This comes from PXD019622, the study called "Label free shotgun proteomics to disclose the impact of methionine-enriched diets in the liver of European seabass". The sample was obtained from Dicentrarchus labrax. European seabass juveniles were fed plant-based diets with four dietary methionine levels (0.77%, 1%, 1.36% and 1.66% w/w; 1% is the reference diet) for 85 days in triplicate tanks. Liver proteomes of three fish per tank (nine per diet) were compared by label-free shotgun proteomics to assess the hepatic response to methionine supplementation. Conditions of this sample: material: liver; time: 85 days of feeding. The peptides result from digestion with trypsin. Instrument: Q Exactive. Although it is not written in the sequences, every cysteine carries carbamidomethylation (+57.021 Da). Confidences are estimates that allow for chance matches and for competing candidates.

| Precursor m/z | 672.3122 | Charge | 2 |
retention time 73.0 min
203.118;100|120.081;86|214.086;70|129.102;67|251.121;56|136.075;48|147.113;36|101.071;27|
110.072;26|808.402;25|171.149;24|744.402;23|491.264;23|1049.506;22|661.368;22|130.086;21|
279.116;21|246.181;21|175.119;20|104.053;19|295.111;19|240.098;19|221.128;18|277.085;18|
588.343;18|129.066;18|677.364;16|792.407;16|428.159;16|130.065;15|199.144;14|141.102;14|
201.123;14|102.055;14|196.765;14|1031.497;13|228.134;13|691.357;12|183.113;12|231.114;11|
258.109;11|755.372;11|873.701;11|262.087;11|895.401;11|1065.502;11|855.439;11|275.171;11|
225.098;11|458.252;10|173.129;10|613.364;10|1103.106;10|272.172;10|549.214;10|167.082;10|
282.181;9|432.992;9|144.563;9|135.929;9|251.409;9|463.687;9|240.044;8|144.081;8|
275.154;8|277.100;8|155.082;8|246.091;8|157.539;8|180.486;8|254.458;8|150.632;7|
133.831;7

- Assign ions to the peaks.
  y(1) = 147.113; y(2) = 246.181; y(4) = 491.264; y(6) = 661.368; y(7) = 792.407; y(9) = 1049.506; b(2) = 295.111; y(1)-H2O = 129.102; y(1)-NH3 = 130.086; y(9)-H2O = 1031.497; b(2)-CH4SO = 231.114; b(2)-H2O = 277.100; Q immonium = 101.071; E immonium = 102.055; M immonium = 104.053; F immonium = 120.081

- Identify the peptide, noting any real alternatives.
  FM[Oxidation]EQMGINMVK
Match confidence: 90%
Also possible: FMEQM[Oxidation]GINMVK (confidence 10%)
The doubt is over which residue is modified.

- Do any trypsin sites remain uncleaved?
  No, none.

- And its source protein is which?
  Cellular retinoic acid-binding protein 1 (IGFBP, W8FWJ4), residues 18 to 28.

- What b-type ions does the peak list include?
  b2.

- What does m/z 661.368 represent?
  mz=661.368; ion=y(6); description=the last 6 residues (GINMVK), charge 1+